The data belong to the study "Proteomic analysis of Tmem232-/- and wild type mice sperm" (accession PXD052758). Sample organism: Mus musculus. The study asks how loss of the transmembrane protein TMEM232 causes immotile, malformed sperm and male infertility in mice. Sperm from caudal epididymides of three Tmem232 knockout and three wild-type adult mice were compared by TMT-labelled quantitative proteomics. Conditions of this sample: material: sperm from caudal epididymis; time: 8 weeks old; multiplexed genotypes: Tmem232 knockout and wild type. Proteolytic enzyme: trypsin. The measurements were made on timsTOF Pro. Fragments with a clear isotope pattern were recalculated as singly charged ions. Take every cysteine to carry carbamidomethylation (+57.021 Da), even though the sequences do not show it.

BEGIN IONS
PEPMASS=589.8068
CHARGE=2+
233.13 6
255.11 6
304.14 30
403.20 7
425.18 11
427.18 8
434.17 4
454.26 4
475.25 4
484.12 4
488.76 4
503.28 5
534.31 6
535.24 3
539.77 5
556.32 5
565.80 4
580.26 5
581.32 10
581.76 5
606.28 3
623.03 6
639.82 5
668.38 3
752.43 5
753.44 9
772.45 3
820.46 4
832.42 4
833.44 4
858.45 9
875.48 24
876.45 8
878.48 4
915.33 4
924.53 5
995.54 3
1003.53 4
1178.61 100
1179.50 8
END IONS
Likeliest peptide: unassigned